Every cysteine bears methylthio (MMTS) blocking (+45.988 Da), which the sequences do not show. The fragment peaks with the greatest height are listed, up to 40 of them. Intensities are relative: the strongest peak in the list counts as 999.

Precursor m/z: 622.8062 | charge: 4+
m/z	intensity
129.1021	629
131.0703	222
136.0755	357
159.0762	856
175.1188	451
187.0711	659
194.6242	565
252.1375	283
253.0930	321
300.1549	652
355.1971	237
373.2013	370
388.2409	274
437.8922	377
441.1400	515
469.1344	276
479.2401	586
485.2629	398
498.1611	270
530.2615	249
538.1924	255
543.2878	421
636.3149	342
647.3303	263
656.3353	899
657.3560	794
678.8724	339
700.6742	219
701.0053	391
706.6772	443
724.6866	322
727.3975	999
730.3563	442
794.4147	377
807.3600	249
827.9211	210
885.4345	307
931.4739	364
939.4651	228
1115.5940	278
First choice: DAIAPNHDTLEPEKPDLEN[+0.9840]GRR
Posterior probability: 99%
Close rivals: none in contention
Mods: deamidation on N19; Chemical formula: C104H166N32O39; Precursor error: -1.3 ppm; Bonds covered: 13 of 21; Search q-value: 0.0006; Source protein: non-specific serine/threonine protein kinase (AXG93_723s1140, A0A176VD17); Protein positions: 10-31; Observed mass: 2487.196 Da; Residues the ladder does not order: D1-A2, P5-N6, T9-E11, P12-E13, P15-D16, L17-E18, G20-R21
What each peak is: 175.1188 = y1, 388.2409 = y3, 194.6242 = y3 2+, 252.1375 = y4 2+, 373.2013 = y6 2+, 479.2401 = y8 2+, 543.2878 = y9 2+, 656.3353 = y11 2+, 437.8922 = y11 3+, 827.9211 = y14 2+, 885.4345 = y15 2+, 636.3149 = y16 3+, 706.6772 = y18 3+, 730.3563 = y19 3+, 187.0711 = b2, 300.1549 = b3, 939.4651 = y8-H2O, 647.3303 = y11-H2O 2+, 159.0762 = a2, 253.0930 = int. HD, 355.1971 = int. PEK

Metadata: Origin (species): Marchantia polymorpha. Cleaved with trypsin. Precursors were fragmented using HCD; instrument: Orbitrap Exploris 480.